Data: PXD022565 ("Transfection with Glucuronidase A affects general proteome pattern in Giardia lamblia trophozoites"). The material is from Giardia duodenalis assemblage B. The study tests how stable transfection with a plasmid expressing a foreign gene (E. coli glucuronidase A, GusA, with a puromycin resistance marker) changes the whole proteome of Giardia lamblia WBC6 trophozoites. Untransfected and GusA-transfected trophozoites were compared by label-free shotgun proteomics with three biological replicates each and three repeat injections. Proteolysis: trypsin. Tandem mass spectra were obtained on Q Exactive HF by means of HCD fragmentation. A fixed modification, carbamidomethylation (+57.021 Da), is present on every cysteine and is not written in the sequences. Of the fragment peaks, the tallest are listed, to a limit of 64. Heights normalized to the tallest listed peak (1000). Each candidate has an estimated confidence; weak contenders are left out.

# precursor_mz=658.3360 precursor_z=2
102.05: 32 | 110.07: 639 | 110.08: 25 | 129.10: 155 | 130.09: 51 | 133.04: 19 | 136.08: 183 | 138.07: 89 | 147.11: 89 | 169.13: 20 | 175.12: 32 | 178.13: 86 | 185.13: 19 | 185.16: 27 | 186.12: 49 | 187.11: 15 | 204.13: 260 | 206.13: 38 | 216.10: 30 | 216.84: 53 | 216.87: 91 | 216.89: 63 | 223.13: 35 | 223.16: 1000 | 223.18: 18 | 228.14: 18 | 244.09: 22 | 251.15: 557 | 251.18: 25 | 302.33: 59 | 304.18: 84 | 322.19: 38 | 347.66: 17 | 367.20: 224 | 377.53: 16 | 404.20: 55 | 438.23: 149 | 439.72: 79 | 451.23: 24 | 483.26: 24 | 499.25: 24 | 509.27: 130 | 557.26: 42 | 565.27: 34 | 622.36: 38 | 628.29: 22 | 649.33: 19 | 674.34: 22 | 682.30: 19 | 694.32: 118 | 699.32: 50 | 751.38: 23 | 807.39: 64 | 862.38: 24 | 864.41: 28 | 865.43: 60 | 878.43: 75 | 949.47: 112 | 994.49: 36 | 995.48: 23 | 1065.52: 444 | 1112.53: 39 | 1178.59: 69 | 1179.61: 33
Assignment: HIAENEIAAYGK
Probability correct: 0.99
Chemical formula: C58H90N16O19
Calculated monoisotopic mass: 1314.6568 Da
Share of listed intensity explained: 83%
Protein: Protein 21.1 (QR46_0232, A0A132P0C5)
Protein positions: 564-575
Taxon: Giardia duodenalis
Measured neutral mass: 1314.657 Da
Stretches of unproven order: none
Peak identities: E immonium at 102.05; H immonium at 110.07; y1-H2O at 129.10; y1-NH3 at 130.09; Y immonium at 136.08; y1 at 147.11; internal IA at 185.13; y2-H2O at 186.12; y2-NH3 at 187.11; y2 at 204.13; internal EN-CO at 216.10; a2 at 223.16; internal EN at 244.09; b2 at 251.15; b3-H2O at 304.18; b3 at 322.19; b6^2 at 347.66; y3 at 367.20; b7^2 at 404.20; y4 at 438.23; b8^2 at 439.72; b4 at 451.23; y5 at 509.27; b5 at 565.27; y6 at 622.36; precursor-H2O^2 at 649.33; b6 at 694.32; b7 at 807.39; y8 at 865.43; b8 at 878.43; b9 at 949.47; y9 at 994.49; y10 at 1065.52; b10 at 1112.53; y11 at 1178.59